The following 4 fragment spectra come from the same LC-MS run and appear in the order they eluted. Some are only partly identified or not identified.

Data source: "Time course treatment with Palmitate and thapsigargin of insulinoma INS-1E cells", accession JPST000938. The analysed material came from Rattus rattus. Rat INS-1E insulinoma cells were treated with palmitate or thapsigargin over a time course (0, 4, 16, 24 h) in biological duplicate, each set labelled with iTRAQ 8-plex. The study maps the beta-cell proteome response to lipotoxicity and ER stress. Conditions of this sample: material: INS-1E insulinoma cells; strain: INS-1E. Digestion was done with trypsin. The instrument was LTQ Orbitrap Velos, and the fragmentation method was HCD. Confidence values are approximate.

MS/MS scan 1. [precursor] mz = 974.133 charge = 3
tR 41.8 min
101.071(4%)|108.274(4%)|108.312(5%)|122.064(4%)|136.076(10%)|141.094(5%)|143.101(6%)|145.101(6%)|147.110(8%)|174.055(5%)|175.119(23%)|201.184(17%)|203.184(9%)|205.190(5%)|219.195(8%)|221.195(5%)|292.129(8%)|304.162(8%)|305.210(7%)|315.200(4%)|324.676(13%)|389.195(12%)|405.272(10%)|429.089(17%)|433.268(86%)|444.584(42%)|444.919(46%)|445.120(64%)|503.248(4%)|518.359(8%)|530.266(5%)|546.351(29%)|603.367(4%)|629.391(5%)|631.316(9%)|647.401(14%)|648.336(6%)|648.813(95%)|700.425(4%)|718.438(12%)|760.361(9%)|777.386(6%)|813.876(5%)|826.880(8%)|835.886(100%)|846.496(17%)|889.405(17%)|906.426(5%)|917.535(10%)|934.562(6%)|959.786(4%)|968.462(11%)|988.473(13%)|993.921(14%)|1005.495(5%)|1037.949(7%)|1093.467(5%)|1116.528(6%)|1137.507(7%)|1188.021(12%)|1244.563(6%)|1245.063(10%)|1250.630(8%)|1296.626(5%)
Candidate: [iTRAQ8plex]-QITAQAW[Dioxidation]DGTTDYQVEETSRER (90%)
Fragment annotation: 101.071 [immonium Q], 136.076 [immonium Y], 175.119 [y1], 292.129 [int(YQ)], 304.162 [y2], 305.210 [tag ion], 324.676 [y5++], 389.195 [y6++], 405.272 [a1], 433.268 [b1], 503.248 [y8++], 518.359 [a2], 530.266 [y4-NH3], 546.351 [b2], 629.391 [b3-H2O], 631.316 [y5-NH3], 647.401 [b3], 648.336 [y5], 648.813 [y10++], 700.425 [b4-H2O], 718.438 [b4], 760.361 [y6-NH3], 777.386 [y6], 826.880 [y14-H2O++], 835.886 [y14++], 846.496 [b5], 889.405 [y7-NH3], 906.426 [y7], 917.535 [b6], 968.462 [precursor-NH3+++], 988.473 [y8-NH3], 993.921 [y16-NH3++], 1005.495 [y8], 1037.949 [y17++], 1093.467 [y18-NH3++], 1116.528 [y9-NH3], 1137.507 [y19++], 1188.021 [y20++], 1244.563 [y21++], 1245.063 [y21++ iso1], 1250.630 [b8], 1296.626 [y10]

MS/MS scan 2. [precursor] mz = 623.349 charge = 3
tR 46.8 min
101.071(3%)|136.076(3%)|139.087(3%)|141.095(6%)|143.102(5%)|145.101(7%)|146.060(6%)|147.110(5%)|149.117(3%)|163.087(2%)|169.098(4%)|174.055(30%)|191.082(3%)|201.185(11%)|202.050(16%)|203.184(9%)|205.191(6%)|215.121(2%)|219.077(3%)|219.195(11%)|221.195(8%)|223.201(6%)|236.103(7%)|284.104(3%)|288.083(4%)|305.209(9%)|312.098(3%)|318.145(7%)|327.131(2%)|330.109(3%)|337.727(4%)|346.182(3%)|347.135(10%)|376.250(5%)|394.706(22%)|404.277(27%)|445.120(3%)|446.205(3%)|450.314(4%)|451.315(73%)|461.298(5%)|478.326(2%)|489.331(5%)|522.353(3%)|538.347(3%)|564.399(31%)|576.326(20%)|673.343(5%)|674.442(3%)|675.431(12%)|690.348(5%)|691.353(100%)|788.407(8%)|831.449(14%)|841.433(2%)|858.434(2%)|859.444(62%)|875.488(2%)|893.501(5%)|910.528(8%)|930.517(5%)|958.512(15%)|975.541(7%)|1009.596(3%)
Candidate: [iTRAQ8plex]-VGDDPAVW[Dioxidation]QLK[iTRAQ8plex] (90%)
Fragment annotation: 101.071 [immonium Q], 169.098 [int(PA)], 288.083 [int(GDD)], 305.209 [tag ion], 318.145 [int(VW[Dioxidation])], 347.135 [int(W[Dioxidation]Q)], 404.277 [b1], 446.205 [int(VW[Dioxidation]Q)], 451.315 [y1], 461.298 [b2], 564.399 [y2], 576.326 [b3], 673.343 [b4-H2O], 674.442 [y3-H2O], 675.431 [y3-NH3], 691.353 [b4], 788.407 [b5], 831.449 [a6], 841.433 [b6-H2O], 859.444 [b6], 893.501 [y4-NH3], 910.528 [y4], 930.517 [a7], 958.512 [b7], 1009.596 [y5]

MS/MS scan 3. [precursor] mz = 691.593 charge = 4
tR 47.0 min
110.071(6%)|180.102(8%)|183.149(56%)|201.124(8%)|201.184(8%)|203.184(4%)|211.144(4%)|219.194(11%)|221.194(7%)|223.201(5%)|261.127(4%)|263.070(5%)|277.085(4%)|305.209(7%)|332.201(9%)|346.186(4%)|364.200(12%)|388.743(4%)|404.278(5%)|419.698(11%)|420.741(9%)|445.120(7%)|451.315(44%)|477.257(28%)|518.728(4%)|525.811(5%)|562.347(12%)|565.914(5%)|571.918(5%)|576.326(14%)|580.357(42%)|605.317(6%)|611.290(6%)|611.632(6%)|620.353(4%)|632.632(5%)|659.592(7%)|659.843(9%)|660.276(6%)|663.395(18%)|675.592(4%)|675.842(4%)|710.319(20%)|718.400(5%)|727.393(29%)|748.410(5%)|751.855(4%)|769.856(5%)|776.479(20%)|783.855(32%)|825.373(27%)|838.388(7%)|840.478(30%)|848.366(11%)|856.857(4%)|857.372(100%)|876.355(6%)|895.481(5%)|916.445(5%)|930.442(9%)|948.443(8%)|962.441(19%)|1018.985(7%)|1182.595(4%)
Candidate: [iTRAQ8plex]-GDVDM[Dioxidation]SEVEHFMPILM[Oxidation]EK[iTRAQ8plex] (25%) / [iTRAQ8plex]-GDVDMSEVEHFM[Dioxidation]PILM[Oxidation]EK[iTRAQ8plex] (15%)
Fragment annotation under the best match: 110.071 [immonium H], 183.149 [int(PI-CO)], 211.144 [int(PI)], 261.127 [int(LM[Oxidation])], 277.085 [int(M[Oxidation]E)], 305.209 [tag ion], 332.201 [y3-CH4SO++], 364.200 [y3++], 388.743 [y4-CH4SO++], 420.741 [y4++], 451.315 [y1], 477.257 [b2], 525.811 [y6++], 562.347 [y2-H2O], 576.326 [b3], 580.357 [y2], 663.395 [y3-CH4SO], 675.592 [precursor-CH4SO++++], 675.842 [precursor-CH4SO++++ iso1], 727.393 [y3], 776.479 [y4-CH4SO], 840.478 [y4], 848.366 [b12-H2O++], 857.372 [b12++], 962.441 [b14++], 1018.985 [b15++]

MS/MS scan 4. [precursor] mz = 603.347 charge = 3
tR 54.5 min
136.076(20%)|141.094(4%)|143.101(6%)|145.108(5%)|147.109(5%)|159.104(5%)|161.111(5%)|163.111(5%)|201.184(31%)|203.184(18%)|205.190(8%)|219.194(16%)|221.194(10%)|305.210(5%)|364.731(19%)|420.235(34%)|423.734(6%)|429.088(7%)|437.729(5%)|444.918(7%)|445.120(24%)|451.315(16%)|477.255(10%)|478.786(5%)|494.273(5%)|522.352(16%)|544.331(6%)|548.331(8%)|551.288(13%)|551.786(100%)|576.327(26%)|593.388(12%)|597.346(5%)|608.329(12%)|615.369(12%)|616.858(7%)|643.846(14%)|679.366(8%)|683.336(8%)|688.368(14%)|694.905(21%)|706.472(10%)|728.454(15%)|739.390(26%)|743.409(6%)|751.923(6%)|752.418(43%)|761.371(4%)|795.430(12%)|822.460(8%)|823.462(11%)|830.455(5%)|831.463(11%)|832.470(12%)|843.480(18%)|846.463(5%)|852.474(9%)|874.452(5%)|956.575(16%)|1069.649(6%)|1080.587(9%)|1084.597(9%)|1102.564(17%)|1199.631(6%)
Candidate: [iTRAQ8plex]-DGVYILDLAAK[iTRAQ8plex], carrying a sodium ion in place of a proton (+21.982 Da) at an undetermined site (90%)
Fragment annotation: 136.076 [immonium Y], 305.210 [tag ion], 420.235 [b1], 451.315 [y1], 477.255 [b2], 478.786 [y6++], 522.352 [y2], 548.331 [a3], 576.327 [b3], 593.388 [y3], 597.346 [precursor-H2O+++], 616.858 [y8++], 694.905 [y10++], 706.472 [y4], 739.390 [b4], 843.480 [y5], 852.474 [b5], 956.575 [y6], 1069.649 [y7], 1102.564 [b7]